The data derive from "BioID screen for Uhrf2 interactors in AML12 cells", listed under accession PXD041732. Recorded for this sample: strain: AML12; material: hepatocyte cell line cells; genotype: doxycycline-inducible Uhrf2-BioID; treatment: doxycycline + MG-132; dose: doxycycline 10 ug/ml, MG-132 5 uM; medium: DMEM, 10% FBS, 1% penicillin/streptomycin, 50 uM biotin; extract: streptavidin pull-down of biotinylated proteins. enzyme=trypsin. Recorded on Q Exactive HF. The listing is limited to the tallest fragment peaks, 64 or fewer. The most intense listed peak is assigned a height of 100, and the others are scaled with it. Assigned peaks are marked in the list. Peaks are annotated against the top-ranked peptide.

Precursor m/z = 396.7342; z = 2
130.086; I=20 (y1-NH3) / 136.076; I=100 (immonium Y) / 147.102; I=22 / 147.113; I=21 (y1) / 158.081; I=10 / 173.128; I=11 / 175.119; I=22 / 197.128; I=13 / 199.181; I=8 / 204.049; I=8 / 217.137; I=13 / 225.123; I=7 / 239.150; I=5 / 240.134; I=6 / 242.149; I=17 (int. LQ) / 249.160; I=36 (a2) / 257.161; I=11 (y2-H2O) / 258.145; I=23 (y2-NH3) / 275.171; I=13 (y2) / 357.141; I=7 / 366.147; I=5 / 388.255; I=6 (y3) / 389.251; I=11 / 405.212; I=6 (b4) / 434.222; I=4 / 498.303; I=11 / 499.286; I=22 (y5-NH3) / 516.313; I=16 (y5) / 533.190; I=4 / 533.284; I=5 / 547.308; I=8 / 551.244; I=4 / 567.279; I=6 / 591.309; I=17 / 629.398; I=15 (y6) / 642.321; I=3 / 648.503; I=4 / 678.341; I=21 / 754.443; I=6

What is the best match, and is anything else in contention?
YLAGLQK
Estimated confidence: firm

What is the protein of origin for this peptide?
Dynein axonemal heavy chain 3 (Dnah3, Q8BW94), residues 2646 to 2652.

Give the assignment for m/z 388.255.
m/z 388.255 is due to y3, that is, the last 3 residues (LQK), charge 1+.

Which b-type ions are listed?
b4.

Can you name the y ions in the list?
y1, y2, y3, y5 and y6.